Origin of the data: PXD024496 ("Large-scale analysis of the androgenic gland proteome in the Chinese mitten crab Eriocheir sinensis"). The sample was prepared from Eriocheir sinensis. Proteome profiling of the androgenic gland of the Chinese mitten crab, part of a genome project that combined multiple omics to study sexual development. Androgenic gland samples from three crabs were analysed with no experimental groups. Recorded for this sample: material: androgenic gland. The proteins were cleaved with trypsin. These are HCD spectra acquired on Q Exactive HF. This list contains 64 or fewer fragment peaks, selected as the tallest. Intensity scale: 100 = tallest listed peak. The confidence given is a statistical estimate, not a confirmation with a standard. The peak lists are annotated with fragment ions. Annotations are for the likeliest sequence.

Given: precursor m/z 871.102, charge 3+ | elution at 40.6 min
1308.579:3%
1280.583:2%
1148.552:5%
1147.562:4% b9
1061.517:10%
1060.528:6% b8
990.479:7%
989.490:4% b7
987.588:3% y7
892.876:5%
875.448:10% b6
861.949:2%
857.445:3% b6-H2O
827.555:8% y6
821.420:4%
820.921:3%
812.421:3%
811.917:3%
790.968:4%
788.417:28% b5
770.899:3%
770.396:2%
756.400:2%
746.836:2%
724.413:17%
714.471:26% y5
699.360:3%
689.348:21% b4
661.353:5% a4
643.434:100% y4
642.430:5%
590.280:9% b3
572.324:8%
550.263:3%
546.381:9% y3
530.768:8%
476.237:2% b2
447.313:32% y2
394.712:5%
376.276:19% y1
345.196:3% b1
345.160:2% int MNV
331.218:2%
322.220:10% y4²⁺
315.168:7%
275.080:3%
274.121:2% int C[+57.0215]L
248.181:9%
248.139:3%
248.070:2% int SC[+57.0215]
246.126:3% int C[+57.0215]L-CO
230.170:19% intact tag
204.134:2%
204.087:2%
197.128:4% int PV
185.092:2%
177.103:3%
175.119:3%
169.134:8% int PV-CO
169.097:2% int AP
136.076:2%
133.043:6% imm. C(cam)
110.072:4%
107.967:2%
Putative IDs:
1. [+229.1629]-DMNVVSNASC[+57.0215]TTN[+0.9840]C[+57.0215]LAPVAK[+229.1629] (65%)
2. [+229.1629]-DMNVVSN[+0.9840]ASC[+57.0215]TTNC[+57.0215]LAPVAK[+229.1629] (20%)
3. something unlisted (15%)
The peaks do not settle the modification site.
From protein: Glyceraldehyde-3-phosphate dehydrogenase (D7RF64)